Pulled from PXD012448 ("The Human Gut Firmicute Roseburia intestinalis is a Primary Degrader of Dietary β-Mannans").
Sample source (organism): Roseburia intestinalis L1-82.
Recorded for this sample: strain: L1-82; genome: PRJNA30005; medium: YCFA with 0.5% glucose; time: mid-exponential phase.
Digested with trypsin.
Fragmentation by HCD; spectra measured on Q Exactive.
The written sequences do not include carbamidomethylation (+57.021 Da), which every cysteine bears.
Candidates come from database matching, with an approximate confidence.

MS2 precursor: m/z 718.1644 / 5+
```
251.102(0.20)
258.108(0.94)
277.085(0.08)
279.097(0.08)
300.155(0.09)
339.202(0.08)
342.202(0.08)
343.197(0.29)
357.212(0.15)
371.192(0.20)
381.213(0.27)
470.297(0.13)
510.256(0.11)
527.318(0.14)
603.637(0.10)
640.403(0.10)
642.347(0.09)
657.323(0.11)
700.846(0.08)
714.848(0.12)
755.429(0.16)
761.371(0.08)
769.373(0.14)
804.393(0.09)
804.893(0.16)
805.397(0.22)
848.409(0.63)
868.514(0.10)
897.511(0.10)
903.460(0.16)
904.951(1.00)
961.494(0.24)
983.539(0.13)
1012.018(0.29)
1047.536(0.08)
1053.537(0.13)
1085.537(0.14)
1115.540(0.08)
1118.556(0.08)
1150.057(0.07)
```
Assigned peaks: 381.213 = y3 +YAK; 510.256 = y4 +E; 657.323 = y5 +F; 804.393 = y6 +F; 903.460 = y7 +V; 1115.540 = y9 +PD; 700.846 = y11(2+) +RE; 769.373 = y12(2+) +H; 804.893 = y13(2+) +A; 848.409 = y14(2+) +S; 904.951 = y15(2+) +I; 603.637 = y15(3+); 961.494 = y16(2+) +I; 1012.018 = y17(2+) +T; 1085.537 = y18(2+) +M(ox); 1150.057 = y19(2+) +E; 258.108 = b3 +AAD; 371.192 = b4 +I; 897.511 = b9; 1053.537 = y18-CH4SO(2+); 343.197 = a4; 251.102 = internal-DY-CO; 277.085 = internal-EM(ox); 279.097 = internal-DY; 300.155 = internal-ADI; 342.202 = internal-DIL; 357.212 = internal-LDK; 470.297 = internal-ILDK; 805.397 = y13(2+) iso1
Best candidate: AADILDKLGIDYEM(ox)TIISAHREPDVFFEYAK
Match probability: 99%
Mods: oxidation on M14; Chemical formula: C163H248N38O51S; Monoisotopic mass: 3585.7701 Da; Mass error: +4.3 ppm; Backbone bonds with an ion: 18 of 30; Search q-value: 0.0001; Protein match: N5-carboxyaminoimidazole ribonucleotide mutase (purE, C7G6K0); Position in protein: 20-50; Protein's organism: Roseburia intestinalis; Residues whose order the peaks leave open: A1-D3, L5-G9, I10-Y12, R21-E22, P23-D24, Y29-K31